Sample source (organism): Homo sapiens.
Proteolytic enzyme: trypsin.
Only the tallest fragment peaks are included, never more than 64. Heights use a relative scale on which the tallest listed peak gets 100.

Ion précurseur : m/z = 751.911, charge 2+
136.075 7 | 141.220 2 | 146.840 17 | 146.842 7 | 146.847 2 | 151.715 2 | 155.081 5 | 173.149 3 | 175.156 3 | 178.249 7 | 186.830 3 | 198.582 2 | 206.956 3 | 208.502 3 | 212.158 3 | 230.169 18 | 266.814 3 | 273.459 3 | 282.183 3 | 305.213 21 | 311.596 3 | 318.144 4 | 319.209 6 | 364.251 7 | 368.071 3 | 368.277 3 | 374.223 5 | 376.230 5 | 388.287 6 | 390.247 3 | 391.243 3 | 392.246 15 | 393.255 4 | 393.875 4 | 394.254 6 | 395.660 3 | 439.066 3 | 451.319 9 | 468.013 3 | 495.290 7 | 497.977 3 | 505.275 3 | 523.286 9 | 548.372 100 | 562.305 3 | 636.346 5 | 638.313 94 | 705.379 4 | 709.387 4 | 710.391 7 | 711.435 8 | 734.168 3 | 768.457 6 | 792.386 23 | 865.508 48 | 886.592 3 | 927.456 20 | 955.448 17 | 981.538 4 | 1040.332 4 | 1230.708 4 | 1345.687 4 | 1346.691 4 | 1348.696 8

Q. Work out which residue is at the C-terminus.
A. K (lysine).

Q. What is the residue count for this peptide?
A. Number of residues: 8.

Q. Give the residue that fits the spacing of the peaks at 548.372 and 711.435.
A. The observed gap, 163.063, agrees with the residue mass of tyrosine (Y), 163.063.

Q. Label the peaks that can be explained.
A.
mz,ion
451.319,y_1+
548.372,y_2+
711.435,y_3+
768.457,y_4+
865.508,y_5+
392.246,b_1+
523.286,b_2+
638.313,b_3+
792.386,b_5+
955.448,b_6+
505.275,b_2-H2O+
364.251,a_1+
495.290,a_2+
927.456,a_6+
155.081,internal PG
318.144,internal PGY
136.075,immonium Y
305.213,whole tag

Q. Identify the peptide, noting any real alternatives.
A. [+304.2071]-SMDPGYPK[+304.2071]
Estimated confidence: firm, 99%

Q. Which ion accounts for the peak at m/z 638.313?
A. The m/z 638.313 peak is b_3+, meaning the first 3 residues (SMD), charge 1+.

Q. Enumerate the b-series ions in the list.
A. b1, b2, b3, b5 and b6.

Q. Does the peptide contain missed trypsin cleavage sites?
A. No missed sites.

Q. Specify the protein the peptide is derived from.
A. Interstitial collagenase (MMP1, P03956), residues 406 to 413.